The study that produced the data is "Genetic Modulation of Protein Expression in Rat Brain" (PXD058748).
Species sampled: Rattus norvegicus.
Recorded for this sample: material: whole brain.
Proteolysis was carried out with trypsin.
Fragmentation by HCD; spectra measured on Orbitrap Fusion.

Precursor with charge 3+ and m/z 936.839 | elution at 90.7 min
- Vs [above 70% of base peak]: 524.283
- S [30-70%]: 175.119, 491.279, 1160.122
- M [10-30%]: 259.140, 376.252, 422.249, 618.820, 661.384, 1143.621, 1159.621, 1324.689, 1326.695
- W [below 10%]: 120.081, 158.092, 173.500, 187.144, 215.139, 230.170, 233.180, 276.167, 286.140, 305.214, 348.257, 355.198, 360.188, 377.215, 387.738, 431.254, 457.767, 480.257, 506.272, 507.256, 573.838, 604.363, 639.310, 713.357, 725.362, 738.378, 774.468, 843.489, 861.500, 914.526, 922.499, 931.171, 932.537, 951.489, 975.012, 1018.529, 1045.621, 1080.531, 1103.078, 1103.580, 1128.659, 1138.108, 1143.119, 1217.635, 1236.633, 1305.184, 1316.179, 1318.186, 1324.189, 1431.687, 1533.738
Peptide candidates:
- (tmtpro)-ADIGISALTITPDRENVVDFTTR (0.99)
Molecular formula: C116[13C]7H203N31[15N]2O41; Calculated monoisotopic mass: 2807.4990 Da; Matched intensity: 72%; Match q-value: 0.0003; Protein's organism: Rattus norvegicus; Observed mass: 2807.495 Da
Fragment matches: immonium F = 120.081, y1-NH3 = 158.092, y1 = 175.119, int LT-CO = 187.144, int LT = 215.139, y2-NH3 = 259.140, y2 = 276.167, int DIG = 286.140, cleaved tag = 305.214, a1 = 348.257, y3-NH3 = 360.188, b1 = 376.252, y3 = 377.215, b2 = 491.279, y4-H2O = 506.272, y4-NH3 = 507.256, y4 = 524.283, b3 = 604.363, y10++ = 618.820, y5 = 639.310, b4 = 661.384, y6 = 738.378, b5 = 774.468, b6-H2O = 843.489, b6 = 861.500, b7-H2O = 914.526, parent-NH3+++ = 931.171, b7 = 932.537, y8 = 951.489, b8 = 1045.621, y9 = 1080.531, y20++ = 1103.078, y20++ isotope = 1103.580, b9-H2O = 1128.659, b19++ = 1143.119, b19++ isotope = 1143.621, y21++ = 1159.621, y21++ isotope = 1160.122, y10 = 1236.633, y12-NH3 = 1431.687